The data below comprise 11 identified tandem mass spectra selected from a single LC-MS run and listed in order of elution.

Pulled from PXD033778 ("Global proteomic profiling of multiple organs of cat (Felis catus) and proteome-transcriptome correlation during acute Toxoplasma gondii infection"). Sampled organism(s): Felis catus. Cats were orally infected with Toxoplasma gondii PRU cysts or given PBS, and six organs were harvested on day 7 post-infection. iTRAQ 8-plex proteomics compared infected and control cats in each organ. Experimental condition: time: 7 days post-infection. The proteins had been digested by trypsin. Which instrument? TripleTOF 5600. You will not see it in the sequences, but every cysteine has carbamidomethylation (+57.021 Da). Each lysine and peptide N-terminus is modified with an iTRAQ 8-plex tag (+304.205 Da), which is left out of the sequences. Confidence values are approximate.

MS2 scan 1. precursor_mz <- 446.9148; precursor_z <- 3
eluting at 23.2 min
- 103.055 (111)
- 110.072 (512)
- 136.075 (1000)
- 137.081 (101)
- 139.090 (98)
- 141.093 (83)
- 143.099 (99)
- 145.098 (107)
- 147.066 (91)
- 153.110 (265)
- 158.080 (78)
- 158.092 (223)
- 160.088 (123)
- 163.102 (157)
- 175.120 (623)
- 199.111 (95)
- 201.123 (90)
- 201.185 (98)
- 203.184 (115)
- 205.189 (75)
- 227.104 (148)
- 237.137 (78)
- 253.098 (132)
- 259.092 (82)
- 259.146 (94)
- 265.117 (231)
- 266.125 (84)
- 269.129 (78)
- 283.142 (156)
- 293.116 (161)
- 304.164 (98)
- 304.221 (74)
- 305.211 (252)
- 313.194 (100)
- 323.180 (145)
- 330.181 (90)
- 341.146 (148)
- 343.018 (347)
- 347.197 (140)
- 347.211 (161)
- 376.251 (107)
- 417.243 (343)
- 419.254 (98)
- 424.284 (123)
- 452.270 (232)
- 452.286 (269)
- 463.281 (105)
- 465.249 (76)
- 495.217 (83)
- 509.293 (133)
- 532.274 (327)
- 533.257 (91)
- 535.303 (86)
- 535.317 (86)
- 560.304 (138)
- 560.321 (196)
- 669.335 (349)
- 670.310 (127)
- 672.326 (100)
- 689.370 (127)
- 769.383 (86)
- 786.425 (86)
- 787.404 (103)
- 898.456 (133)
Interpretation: FTPENVATR (0.99)
Theoretical neutral mass: 1337.7246 Da; Protein: Cytochrome P450 family 4 subfamily B member 1 (CYP4B1, A0ABI8AAX3); Species: Felis catus; Observed mass: 1337.723 Da
Ions assigned:
y1-NH3: 158.092
y1: 175.120
y2-NH3: 259.146
y3-NH3: 330.181
y3: 347.197
a1: 424.284
b1: 452.286
b2-H2O: 535.317
y5: 560.321
y6-NH3: 672.326
y6: 689.370
y7-NH3: 769.383
y7: 786.425

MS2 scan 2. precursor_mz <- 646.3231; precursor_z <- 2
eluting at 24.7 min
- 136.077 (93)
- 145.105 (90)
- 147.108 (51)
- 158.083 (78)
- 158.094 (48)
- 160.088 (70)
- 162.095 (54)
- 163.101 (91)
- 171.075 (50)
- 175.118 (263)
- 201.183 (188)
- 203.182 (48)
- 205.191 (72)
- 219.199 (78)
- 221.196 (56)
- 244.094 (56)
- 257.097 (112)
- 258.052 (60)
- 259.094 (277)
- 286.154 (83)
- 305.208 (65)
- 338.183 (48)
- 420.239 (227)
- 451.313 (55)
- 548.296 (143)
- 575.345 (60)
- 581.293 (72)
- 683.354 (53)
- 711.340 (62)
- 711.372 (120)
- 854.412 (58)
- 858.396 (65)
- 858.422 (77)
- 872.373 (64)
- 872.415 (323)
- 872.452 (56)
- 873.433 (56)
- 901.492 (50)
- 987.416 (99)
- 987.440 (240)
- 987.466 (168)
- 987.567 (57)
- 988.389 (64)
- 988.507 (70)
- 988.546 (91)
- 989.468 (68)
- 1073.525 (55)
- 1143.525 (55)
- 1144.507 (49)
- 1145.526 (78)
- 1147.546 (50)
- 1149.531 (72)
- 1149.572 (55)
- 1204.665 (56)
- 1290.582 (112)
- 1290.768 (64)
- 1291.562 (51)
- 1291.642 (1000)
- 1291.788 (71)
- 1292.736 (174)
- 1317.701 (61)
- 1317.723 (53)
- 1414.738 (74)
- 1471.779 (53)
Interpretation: DQYFMQR (0.99)
Theoretical neutral mass: 1290.6334 Da; Protein: non-specific serine/threonine protein kinase (SLK, A0ABI7VZE5); Species: Felis catus; Observed mass: 1290.632 Da
Ions assigned:
Imm-Y: 136.077
y1-NH3: 158.094
y1: 175.118
y2-NH3: 286.154
b1: 420.239
b2: 548.296
y4: 581.293
a3: 683.354
b3: 711.372
b4: 858.422
y6: 872.415
b5: 989.468
parent: 1291.642

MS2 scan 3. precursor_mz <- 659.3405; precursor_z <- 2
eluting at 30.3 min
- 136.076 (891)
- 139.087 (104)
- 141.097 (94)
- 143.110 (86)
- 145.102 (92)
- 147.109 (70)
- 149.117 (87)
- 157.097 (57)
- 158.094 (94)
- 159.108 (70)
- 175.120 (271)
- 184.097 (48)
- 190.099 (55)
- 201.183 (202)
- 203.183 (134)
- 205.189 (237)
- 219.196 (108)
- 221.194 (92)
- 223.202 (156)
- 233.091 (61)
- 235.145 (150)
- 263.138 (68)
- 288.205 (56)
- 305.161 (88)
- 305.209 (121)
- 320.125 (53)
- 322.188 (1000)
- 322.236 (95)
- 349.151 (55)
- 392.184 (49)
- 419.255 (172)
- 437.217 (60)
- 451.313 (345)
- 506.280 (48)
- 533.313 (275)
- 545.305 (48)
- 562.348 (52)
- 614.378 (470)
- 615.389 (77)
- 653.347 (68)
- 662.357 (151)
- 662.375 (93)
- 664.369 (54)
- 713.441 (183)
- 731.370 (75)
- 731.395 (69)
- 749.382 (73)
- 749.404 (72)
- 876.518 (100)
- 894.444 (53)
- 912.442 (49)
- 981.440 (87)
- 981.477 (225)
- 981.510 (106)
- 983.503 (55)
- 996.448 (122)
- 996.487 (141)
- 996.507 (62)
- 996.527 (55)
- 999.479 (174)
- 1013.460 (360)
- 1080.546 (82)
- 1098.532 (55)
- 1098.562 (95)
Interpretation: NSFVEDFR (0.99)
Theoretical neutral mass: 1316.6668 Da; Protein: Epiplakin 1 (EPPK1, A0ABI7VST6); Species: Felis catus; Observed mass: 1316.666 Da
Ions assigned:
y1-NH3: 158.094
y1: 175.120
y2-NH3: 305.161
y2: 322.188
b1: 419.255
y3: 437.217
b2: 506.280
b3: 653.347
b6: 996.487

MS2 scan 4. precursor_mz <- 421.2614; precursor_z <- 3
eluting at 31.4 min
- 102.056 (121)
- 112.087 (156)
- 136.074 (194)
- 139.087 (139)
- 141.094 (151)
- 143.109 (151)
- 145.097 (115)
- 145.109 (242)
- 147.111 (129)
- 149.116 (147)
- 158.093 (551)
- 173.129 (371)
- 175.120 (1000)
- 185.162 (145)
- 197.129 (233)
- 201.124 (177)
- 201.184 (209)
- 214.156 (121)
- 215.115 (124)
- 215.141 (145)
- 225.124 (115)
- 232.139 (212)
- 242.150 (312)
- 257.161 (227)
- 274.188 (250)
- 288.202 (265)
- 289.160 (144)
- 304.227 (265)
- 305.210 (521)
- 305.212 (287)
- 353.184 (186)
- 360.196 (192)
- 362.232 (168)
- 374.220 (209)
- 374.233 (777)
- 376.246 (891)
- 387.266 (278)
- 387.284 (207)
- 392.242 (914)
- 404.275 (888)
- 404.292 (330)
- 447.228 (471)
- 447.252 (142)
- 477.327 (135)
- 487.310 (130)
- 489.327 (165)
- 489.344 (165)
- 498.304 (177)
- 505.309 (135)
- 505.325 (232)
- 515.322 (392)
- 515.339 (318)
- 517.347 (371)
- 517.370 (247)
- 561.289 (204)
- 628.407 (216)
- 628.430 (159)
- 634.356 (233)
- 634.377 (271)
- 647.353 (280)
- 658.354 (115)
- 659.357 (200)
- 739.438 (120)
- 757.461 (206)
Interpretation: SIELQLVR (0.99)
Theoretical neutral mass: 1260.7708 Da; Protein: VPS26 endosomal protein sorting factor C (VPS26C, A0ABI7Y4C7); Species: Felis catus; Observed mass: 1260.762 Da
Ions assigned:
Imm-R-NH3: 112.087
y1-NH3: 158.093
y1: 175.120
y2-NH3: 257.161
y2: 274.188
intact tag: 305.210
y3: 387.266
b1: 392.242
a2: 477.327
b2-H2O: 487.310
y4-NH3: 498.304
b2: 505.325
y4: 515.322
y5: 628.407
b3: 634.377
y6-H2O: 739.438
y6: 757.461

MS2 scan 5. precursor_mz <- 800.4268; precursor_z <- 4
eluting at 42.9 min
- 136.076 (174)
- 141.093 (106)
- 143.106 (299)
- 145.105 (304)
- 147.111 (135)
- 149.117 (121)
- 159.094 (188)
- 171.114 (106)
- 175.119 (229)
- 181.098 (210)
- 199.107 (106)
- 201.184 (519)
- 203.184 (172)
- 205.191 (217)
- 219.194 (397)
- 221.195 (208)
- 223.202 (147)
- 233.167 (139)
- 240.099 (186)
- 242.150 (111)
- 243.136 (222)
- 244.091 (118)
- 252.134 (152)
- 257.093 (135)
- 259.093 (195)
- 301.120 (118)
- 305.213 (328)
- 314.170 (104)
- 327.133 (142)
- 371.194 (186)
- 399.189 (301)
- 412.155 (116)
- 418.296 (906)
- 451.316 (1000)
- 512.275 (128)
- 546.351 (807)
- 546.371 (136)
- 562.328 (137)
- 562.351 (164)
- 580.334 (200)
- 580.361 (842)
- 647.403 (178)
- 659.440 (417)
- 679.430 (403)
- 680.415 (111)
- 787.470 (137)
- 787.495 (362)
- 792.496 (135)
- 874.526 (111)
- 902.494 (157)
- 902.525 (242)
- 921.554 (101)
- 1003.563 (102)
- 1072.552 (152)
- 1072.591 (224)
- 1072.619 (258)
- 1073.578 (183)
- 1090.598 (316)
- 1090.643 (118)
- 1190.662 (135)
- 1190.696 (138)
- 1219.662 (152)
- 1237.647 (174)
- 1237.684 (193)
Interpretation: LQLQDTSFLEQGDASAPTAELVEK (0.99)
Theoretical neutral mass: 3197.6917 Da; Protein: Mevalonate kinase (MVK, A0ABI8AH05); Species: Felis catus; Observed mass: 3197.678 Da
Ions assigned:
internal-PT-CO: 171.114
internal-PT-H2O: 181.098
internal-PT: 199.107
internal-QL: 242.150
internal-LE: 243.136
internal-QD: 244.091
intact tag: 305.213
internal-AEL: 314.170
internal-LEQ: 371.194
internal-PTAE: 399.189
b1: 418.296
y1: 451.316
b2: 546.351
y2-H2O: 562.351
y2: 580.361
b3: 659.440
y3: 679.430
b4: 787.495
a5: 874.526
b5: 902.525
y5: 921.554
b6: 1003.563
b7-H2O: 1072.591
b7-NH3: 1073.578
b7: 1090.598
y8: 1190.696
b8-H2O: 1219.662
b8: 1237.684

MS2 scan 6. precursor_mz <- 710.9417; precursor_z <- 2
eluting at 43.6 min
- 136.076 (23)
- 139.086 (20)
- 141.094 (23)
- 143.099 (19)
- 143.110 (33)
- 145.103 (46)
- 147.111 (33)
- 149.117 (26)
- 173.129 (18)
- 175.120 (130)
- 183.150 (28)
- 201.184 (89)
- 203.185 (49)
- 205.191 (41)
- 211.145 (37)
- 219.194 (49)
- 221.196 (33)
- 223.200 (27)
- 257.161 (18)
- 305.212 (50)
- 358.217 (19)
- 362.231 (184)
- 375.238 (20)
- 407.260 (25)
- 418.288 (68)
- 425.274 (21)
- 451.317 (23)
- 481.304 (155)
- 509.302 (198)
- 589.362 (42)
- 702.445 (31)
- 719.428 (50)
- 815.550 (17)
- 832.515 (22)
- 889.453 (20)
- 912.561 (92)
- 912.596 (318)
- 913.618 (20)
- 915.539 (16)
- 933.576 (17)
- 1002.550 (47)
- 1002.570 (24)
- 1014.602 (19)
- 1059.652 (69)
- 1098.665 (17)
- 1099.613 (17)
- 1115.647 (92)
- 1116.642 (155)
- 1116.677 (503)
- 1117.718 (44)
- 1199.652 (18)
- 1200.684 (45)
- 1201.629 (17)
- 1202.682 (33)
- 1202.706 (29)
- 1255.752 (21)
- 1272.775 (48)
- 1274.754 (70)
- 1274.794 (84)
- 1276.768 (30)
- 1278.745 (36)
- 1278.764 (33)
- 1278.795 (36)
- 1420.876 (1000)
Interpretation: GFPLITITVR (0.99)
Theoretical neutral mass: 1419.8756 Da; Protein: Aminopeptidase (ERAP1, A0ABI7WVQ6); Species: Felis catus; Observed mass: 1419.869 Da
Ions assigned:
y1: 175.120
y2-NH3: 257.161
intact tag: 305.212
b1: 362.231
y3: 375.238
internal-PLIT: 425.274
a2: 481.304
b2: 509.302
y5: 589.362
y6: 702.445
b4: 719.428
y7: 815.550
b5: 832.515
y8: 912.596
b6: 933.576
y9: 1059.652
parent: 1420.876

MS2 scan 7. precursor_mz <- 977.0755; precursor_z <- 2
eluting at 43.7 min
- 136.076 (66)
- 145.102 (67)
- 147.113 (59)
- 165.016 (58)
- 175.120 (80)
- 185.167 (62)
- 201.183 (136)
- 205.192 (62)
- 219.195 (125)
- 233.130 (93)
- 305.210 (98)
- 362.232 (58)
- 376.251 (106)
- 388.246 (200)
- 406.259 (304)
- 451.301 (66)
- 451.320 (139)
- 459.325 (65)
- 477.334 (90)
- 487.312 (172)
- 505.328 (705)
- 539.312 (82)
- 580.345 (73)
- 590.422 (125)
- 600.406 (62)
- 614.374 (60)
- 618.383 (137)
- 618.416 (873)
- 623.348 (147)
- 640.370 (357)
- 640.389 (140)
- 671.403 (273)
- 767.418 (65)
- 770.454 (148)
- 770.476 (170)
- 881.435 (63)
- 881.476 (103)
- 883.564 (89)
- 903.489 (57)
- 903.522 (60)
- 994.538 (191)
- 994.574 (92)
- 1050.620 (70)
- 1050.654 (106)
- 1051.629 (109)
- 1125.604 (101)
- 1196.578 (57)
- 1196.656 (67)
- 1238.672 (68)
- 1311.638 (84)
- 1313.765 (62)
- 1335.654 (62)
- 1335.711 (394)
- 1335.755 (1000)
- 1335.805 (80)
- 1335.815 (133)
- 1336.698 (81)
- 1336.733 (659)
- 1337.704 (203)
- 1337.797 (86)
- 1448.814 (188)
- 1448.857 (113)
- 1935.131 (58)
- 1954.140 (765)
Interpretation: TVIPGMPTVIPPGLTR (0.90)
Theoretical neutral mass: 1952.1436 Da; Protein: Splicing factor 1 (SF1, A0ABI8AQ22); Species: Felis catus; Observed mass: 1952.136 Da
Ions assigned:
y1: 175.120
intact tag: 305.210
b1: 406.259
a2: 477.334
b2-H2O: 487.312
b2: 505.328
a3: 590.422
b3-H2O: 600.406
b3: 618.416
y6-NH3: 623.348
y6: 640.370
b6: 903.522
y10: 1050.620
y12: 1238.672
b10: 1313.765
y13: 1335.755
y14: 1448.814

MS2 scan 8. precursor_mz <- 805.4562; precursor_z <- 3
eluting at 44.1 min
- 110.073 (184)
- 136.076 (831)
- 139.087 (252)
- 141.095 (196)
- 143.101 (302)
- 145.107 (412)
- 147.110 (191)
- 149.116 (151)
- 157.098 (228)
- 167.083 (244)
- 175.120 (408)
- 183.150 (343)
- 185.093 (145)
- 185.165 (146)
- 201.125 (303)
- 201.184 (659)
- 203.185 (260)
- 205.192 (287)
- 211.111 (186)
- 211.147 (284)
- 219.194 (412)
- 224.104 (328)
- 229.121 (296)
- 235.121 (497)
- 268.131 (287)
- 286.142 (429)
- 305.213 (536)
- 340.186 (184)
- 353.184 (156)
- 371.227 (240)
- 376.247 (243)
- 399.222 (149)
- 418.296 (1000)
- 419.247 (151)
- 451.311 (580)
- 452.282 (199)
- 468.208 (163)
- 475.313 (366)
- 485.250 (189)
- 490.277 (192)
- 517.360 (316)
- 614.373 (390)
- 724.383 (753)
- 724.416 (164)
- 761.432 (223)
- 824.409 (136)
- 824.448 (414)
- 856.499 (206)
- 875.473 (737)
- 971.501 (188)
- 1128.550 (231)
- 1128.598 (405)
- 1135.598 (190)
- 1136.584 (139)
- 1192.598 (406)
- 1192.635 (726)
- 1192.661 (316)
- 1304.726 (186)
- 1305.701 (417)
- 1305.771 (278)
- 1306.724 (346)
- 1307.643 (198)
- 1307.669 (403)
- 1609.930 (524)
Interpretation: LVEDNPSSLSLVEIYK (0.90)
Theoretical neutral mass: 2413.3566 Da; Protein: Transformation/transcription domain associated protein (TRRAP, A0ABI7WBC1); Species: Felis catus; Observed mass: 2413.347 Da
Ions assigned:
Imm-Y: 136.076
b1: 418.296
y1: 451.311
b2: 517.360
y2: 614.373
b4: 761.432
y4: 856.499
b5: 875.473
b8-H2O: 1128.598

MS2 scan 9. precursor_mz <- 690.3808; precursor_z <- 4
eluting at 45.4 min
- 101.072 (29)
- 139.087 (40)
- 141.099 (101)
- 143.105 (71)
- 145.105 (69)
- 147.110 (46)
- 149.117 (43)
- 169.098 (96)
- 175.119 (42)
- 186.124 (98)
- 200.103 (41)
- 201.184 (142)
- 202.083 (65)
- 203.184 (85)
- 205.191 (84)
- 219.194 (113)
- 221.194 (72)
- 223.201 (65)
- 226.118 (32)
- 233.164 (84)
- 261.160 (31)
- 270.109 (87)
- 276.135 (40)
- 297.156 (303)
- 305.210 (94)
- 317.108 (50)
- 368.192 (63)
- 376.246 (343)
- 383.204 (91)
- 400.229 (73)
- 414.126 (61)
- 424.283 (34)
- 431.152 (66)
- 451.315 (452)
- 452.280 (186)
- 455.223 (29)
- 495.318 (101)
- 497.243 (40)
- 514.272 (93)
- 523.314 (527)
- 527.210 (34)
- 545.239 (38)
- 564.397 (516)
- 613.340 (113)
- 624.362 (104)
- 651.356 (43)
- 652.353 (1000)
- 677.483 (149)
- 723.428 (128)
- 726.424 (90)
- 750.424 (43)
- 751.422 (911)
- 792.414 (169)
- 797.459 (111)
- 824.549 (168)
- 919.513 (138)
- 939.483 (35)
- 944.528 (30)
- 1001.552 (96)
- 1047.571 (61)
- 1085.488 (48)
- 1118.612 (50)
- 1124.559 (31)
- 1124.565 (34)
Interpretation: AFEVPAQASSLNSNDVFILK (0.99)
Theoretical neutral mass: 2757.5163 Da; Protein: Villin-1 (VIL1, A0ABI7YPH3); Species: Felis catus; Observed mass: 2757.494 Da
Ions assigned:
internal-PA: 169.098
internal-AQ: 200.103
internal-FI-CO: 233.164
internal-FI: 261.160
intact tag: 305.210
internal-SND: 317.108
internal-PAQA: 368.192
b1: 376.246
internal-NSND: 431.152
y1: 451.315
internal-PAQAS: 455.223
a2: 495.318
b2: 523.314
y2: 564.397
a3: 624.362
b3: 652.353
y3: 677.483
a4: 723.428
b4: 751.422
y4: 824.549
b6: 919.513
b7: 1047.571
b8: 1118.612

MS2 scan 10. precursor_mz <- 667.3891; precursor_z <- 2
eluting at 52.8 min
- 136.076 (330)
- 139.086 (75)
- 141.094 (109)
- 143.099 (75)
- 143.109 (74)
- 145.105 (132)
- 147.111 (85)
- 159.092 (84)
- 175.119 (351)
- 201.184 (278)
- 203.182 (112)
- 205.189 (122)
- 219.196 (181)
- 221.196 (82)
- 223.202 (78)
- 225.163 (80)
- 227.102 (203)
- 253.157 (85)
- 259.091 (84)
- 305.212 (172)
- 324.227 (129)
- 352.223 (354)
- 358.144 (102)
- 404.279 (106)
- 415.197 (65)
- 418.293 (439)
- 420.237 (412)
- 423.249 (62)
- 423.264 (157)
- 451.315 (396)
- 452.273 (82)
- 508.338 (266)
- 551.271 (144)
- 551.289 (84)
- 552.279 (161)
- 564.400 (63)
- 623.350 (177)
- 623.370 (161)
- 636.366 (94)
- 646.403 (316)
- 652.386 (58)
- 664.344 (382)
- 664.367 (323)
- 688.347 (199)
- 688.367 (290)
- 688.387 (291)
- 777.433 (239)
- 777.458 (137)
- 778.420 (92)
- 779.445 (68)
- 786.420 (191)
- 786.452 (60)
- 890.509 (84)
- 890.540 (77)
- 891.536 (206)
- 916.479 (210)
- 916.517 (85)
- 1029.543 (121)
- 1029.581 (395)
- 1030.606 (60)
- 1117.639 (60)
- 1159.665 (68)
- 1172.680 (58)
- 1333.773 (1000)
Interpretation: LLDWLVDR (0.90)
Theoretical neutral mass: 1332.7708 Da; Protein: CDK5 regulatory subunit associated protein 3 (CDK5RAP3, A0ABI8AJ81); Species: Felis catus; Observed mass: 1332.764 Da
Ions assigned:
Imm-W: 159.092
y1: 175.119
intact tag: 305.212
b1: 418.293
b3: 646.403
y5: 688.387
y7: 916.479
b7: 1159.665
parent: 1333.773

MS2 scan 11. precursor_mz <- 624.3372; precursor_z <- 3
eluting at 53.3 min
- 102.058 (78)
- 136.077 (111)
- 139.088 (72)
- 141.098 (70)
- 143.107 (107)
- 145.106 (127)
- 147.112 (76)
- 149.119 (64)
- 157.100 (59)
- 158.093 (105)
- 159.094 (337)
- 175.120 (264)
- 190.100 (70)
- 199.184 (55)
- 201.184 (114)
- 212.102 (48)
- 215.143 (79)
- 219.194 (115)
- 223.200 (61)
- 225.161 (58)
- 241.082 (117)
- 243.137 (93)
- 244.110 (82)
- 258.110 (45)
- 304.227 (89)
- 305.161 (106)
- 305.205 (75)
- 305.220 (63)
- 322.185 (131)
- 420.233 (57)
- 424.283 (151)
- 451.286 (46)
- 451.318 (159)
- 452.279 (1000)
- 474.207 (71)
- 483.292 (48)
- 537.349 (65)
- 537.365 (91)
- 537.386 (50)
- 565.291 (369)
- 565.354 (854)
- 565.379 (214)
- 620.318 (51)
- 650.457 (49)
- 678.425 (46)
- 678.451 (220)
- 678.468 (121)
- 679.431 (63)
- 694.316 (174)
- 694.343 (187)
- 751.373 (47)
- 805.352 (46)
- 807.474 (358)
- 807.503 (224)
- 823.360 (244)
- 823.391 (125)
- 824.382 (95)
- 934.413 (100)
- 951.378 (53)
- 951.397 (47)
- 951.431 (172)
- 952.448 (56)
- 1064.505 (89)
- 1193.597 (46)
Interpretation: FLLELQEEGWFR (0.99)
Theoretical neutral mass: 1869.9932 Da; Protein: RNA helicase (DNAI3, A0ABI7X9P3); Species: Felis catus; Observed mass: 1869.990 Da
Ions assigned:
y1-NH3: 158.093
Imm-W: 159.094
y1: 175.120
internal-GW: 244.110
internal-QE: 258.110
y2-NH3: 305.161
y2: 322.185
a1: 424.283
b1: 452.279
a2: 537.365
y4: 565.291
b2: 565.354
a3: 650.457
b3: 678.451
y5: 694.343
y6-H2O: 805.352
b4: 807.503
y6: 823.360
y7-NH3: 934.413
y7: 951.431
y8: 1064.505